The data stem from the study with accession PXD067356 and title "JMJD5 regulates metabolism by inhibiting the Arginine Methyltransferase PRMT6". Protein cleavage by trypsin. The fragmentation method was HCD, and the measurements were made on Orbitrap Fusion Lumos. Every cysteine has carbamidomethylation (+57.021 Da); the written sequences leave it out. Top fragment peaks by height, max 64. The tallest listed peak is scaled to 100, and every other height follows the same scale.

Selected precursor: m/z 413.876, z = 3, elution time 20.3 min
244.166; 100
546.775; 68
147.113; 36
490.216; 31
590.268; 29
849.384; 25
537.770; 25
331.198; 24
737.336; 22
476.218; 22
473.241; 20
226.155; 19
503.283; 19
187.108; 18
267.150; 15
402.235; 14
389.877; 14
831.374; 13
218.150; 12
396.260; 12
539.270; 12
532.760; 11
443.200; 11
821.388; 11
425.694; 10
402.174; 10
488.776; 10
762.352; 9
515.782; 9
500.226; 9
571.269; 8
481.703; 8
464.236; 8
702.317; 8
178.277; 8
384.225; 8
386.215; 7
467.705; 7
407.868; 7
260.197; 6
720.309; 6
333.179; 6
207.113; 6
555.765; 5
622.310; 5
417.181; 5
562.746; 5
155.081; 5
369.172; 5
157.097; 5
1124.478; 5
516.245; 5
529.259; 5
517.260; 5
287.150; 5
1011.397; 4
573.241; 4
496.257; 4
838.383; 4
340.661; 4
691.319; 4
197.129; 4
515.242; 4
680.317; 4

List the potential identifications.
#1 FFRNGDTASPK (0.99)

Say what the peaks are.
147.113 (y1), 244.166 (y2), 331.198 (y3), 402.235 (y4), 503.283 (y5), 473.241 (y9++), 546.775 (y10++), 622.310 (b5), 737.336 (b6), 369.172 (b6++), 838.383 (b7), 226.155 (y2-H2O), 157.097 (y3-H2O++), 384.225 (y4-H2O), 464.236 (y9-H2O++), 537.770 (y10-H2O++), 720.309 (b6-NH3), 490.216 (b9-NH3++), 267.150 (a2), 407.868 (prec-H2O+++), 443.200 (int RNGD)

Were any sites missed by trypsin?
Cleavage did not occur after R3; the total is 1.

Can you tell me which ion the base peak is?
m/z 244.166 corresponds to y2, i.e. the last 2 residues (PK), charge 1+.